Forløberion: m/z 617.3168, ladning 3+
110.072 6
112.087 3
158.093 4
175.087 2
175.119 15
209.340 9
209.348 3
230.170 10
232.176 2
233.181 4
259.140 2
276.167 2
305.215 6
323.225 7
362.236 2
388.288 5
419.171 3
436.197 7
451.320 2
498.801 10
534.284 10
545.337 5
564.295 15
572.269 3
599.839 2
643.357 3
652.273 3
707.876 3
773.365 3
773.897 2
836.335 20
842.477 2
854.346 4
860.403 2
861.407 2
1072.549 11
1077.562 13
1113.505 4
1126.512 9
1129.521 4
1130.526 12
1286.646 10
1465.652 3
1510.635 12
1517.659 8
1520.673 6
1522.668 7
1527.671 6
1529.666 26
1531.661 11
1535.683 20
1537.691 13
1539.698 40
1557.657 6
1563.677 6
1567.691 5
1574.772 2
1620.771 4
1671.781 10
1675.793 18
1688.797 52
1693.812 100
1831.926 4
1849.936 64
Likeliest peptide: [+304.2071]-GSDK[+304.2071]W[+15.9949]SEC[+57.0215]TR (90%)
Modified residues: a TMTpro tag on the N-terminus, a TMTpro tag on K4, oxidation on W5 and carbamidomethylation on C8 | Elemental formula: C65[13C]14H126N18[15N]4O26S | Calculated mass: 1848.9285 Da | Explained intensity: 27% | Bonds covered: 8 of 9 | Observed mass: 1848.929 Da
Labelled peaks:
* 1849.936 = precursor
* 836.335 = y6-H2O
* 564.295 = b3
* 175.119 = y1
* 1286.646 = y7
* 498.801 = b4++
* 436.197 = y3
* 305.215 = intact tag
* 854.346 = y6
* 158.093 = y1-NH3
* 112.087 = R-NH3 immonium
* 643.357 = b6++
* 707.876 = b7++
* 419.171 = y3-NH3
* 652.273 = y5
* 1574.772 = b8
* 362.236 = b1
* 599.839 = b5++
* 276.167 = y2
* 259.140 = y2-NH3

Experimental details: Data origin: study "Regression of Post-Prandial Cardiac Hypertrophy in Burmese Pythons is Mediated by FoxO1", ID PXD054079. Derived from Python bivittatus. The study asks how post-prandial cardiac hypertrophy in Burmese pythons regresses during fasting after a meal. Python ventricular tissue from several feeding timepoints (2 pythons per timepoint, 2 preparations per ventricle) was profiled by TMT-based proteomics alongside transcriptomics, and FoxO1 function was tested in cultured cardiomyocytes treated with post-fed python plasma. Sample conditions: material: heart ventricle tissue; mixed: pooled feeding timepoints (TMT multiplex). Proteins were digested with trypsin. The instrument in this experiment was Q Exactive HF-X. The peak lists were processed by MaxQuant, which moves fragments of known charge to their 1+ m/z.